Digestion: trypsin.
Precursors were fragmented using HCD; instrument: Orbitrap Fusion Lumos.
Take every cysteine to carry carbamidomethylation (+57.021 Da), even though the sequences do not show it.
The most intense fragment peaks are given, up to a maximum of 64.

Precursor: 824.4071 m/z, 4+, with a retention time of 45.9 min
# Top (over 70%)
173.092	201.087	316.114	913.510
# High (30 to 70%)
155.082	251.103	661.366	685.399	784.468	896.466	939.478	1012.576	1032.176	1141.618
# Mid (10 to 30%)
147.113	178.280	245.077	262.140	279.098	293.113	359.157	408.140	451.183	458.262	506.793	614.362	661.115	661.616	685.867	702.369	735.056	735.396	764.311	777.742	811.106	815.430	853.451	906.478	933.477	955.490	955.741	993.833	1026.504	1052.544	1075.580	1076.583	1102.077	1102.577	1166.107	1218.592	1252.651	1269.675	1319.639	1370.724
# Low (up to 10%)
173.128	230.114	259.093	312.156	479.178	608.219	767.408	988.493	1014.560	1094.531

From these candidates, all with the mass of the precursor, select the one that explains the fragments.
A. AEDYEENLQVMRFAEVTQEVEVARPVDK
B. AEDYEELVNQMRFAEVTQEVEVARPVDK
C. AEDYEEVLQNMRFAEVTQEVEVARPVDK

Option A. Matches among the b and y ions: 29 for A, 24 for B and 24 for C.

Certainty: very high
Peak annotations: 147.11 = y1, 262.14 = y2, 458.26 = y4, 614.36 = y5, 685.40 = y6, 784.47 = y7, 913.51 = y8, 1012.58 = y9, 506.79 = y9 2+, 1141.62 = y10, 1269.68 = y11, 1370.72 = y12, 685.87 = y12 2+, 735.40 = y13 2+, 1052.54 = y18 2+, 1102.08 = y19 2+, 735.06 = y19 3+, 1166.11 = y20 2+, 777.74 = y20 3+, 815.43 = y21 3+, 853.45 = y22 3+, 896.47 = y23 3+, 939.48 = y24 3+, 993.83 = y25 3+, 1032.18 = y26 3+, 201.09 = b2, 316.11 = b3, 479.18 = b4, 608.22 = b5, 1252.65 = y11-NH3, 173.09 = a2, 451.18 = a4, 230.11 = internal TQ, 245.08 = internal ED, 251.10 = internal DY-CO, 259.09 = internal EE, 279.10 = internal DY, 293.11 = internal YE, 312.16 = internal PVD, 359.16 = internal TQE, 408.14 = internal EDY, 1102.58 = y19 2+ isotope